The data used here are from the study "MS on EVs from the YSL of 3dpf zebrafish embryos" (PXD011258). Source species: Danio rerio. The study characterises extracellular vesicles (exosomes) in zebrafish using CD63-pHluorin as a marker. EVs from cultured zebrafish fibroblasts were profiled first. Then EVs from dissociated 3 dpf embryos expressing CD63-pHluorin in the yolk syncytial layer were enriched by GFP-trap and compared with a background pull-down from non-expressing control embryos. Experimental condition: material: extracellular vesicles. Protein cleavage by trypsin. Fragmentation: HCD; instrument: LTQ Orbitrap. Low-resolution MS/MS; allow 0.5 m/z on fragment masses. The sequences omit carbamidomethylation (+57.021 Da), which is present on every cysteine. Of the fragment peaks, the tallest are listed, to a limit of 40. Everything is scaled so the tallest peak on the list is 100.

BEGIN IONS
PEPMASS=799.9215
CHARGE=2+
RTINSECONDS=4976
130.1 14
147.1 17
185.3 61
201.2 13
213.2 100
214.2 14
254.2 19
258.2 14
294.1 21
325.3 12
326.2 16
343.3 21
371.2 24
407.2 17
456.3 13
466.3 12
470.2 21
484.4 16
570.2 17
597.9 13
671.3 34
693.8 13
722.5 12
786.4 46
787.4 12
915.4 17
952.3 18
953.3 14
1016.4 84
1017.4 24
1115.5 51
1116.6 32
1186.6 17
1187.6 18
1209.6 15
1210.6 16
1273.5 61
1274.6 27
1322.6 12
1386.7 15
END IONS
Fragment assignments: 130.1 y1-NH3, 147.1 y1, 185.3 a2, 213.2 b2, 294.1 y2, 326.2 b3, 407.2 y3, 456.3 a5, 466.3 b5-H2O, 484.4 b5, 570.2 y4, 671.3 y5, 693.8 y12^2+, 786.4 y6, 787.4 y6 iso1, 915.4 y7, 1016.4 y8, 1017.4 y8 iso1, 1115.5 y9, 1116.6 y9 iso1, 1186.6 y10, 1273.5 y11, 1274.6 y11 iso1, 1386.7 y12
ID: VLLSAVTEN(deam)TYLM(ox)K (99%)
Modified residues: deamidation on N9 and oxidation on M13
Taxon: Danio rerio
Order not shown by the fragments: V1-L2